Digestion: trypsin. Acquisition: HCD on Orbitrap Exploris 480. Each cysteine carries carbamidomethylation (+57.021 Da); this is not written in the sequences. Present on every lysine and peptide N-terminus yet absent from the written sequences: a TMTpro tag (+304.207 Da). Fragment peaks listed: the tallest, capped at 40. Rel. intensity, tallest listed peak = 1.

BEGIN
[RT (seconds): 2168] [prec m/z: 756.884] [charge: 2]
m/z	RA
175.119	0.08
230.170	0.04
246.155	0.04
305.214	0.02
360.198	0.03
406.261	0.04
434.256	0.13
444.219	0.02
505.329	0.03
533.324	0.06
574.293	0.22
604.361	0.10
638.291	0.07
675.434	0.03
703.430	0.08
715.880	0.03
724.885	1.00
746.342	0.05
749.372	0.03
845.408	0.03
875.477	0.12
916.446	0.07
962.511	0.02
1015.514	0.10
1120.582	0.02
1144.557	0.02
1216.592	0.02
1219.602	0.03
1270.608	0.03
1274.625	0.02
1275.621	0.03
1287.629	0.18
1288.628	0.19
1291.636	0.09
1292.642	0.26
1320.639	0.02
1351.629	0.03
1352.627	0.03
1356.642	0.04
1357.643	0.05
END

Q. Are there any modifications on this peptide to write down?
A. Yep: oxidation on M10.

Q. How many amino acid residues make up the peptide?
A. The peptide is 12 residues long.

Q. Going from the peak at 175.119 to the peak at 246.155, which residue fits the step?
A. A gap of 71.036 fits alanine (A), residue mass 71.037.

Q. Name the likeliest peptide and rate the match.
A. EVAVGDSTGM(+15.99)AR
Conf.: 0.99

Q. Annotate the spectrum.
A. 175.119: y1, 246.155: y2, 305.214: whole tag, 406.261: a1, 434.256: b1, 505.329: a2, 533.324: b2, 574.293: y6-CH4SO, 604.361: b3, 638.291: y6, 675.434: a4, 703.430: b4, 724.885: parent-CH4SO(2+), 746.342: y8-CH4SO, 845.408: y9-CH4SO, 875.477: b6, 916.446: y10-CH4SO, 962.511: b7, 1015.514: y11-CH4SO, 1120.582: b9, 1320.639: b11-H2O

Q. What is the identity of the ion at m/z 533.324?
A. Identity of m/z 533.324: b2 - the first 2 residues (EV), charge 1+.

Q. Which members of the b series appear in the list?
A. b1, b2, b3, b4, b6, b7 and b9.

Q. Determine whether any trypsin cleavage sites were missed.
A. No site was missed.